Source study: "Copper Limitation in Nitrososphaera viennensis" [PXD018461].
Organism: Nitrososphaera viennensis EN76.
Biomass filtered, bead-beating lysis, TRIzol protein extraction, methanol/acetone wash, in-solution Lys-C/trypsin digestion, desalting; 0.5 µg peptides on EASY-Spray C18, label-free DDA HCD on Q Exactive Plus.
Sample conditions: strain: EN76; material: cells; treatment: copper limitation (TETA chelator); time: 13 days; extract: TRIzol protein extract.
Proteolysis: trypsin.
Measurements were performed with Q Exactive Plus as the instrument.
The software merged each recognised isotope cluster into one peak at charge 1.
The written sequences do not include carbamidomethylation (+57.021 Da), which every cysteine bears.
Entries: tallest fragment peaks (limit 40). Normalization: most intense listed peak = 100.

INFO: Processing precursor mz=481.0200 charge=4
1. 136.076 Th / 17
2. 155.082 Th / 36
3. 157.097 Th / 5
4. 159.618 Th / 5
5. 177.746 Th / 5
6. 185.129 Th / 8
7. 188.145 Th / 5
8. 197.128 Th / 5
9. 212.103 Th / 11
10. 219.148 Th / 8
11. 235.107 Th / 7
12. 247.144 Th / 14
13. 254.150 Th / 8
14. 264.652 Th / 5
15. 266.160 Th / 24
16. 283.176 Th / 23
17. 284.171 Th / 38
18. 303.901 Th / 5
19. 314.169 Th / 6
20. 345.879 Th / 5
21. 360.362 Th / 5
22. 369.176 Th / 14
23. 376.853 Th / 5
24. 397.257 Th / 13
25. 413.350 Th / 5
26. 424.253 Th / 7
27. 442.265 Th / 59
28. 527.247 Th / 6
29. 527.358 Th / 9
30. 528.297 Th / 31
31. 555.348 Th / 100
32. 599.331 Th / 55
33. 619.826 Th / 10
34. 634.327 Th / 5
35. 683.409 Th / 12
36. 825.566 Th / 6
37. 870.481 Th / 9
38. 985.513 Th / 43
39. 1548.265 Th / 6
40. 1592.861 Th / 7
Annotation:
internal GP 155.082
internal GV 157.097
internal AL 185.129
internal GPG 212.103
internal PGV 254.150
y4²⁺ 264.652
y2-H2O 266.160
y2 284.171
internal ALE 314.169
internal PGVD 369.176
y3 397.257
b4-H2O 424.253
b4 442.265
internal PGVDGT 527.247
a5 527.358
y4 528.297
b5 555.348
y5 599.331
y12²⁺ 619.826
b7 683.409
y8 870.481
y9 985.513
Sequence: KALEIAGPGVDGTIAMLHK (prob. 99%)
Calculated mass: 1920.0503 Da
Error: +0.3 ppm
Share of listed intensity explained: 79%
Bonds covered: 9 of 18
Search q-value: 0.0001
Source protein: Putative ferritin, Dps family protein (dps5, A0A060HW00)
Location: 4-22
Organism: Nitrososphaera viennensis
Observed mass: 1920.051 Da